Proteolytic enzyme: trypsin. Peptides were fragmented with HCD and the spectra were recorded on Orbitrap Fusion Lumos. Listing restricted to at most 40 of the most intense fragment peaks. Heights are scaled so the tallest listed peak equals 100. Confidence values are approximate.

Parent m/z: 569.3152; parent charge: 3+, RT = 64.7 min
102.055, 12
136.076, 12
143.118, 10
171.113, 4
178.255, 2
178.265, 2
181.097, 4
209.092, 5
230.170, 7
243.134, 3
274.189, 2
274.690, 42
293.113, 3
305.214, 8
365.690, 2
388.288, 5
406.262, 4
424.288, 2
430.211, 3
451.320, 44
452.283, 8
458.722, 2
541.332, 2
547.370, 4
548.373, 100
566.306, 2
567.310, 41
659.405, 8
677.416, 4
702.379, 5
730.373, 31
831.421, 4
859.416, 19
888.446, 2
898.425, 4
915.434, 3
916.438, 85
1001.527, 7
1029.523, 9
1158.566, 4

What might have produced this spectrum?
[TMTpro]-FDYEGLEPK[TMTpro] (prob. 99%)

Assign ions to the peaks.
  451.320 y1
  548.373 y2
  274.690 y2++
  677.416 y3
  452.283 b1
  567.310 b2
  730.373 b3
  859.416 b4
  916.438 b5
  1029.523 b6
  1158.566 b7
  659.405 y3-H2O
  898.425 b5-H2O
  424.288 a1
  702.379 a3
  831.421 a4
  888.446 a5
  1001.527 a6
  143.118 int. GL-CO
  171.113 int. GL
  243.134 int. LE
  293.113 int. YE
  102.055 Imm-E
  136.076 Imm-Y
  305.214 intact tag

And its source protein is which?
Phosphoglucomutase-like protein 5 (Pgm5, Q8BZF8), residues 433 to 441.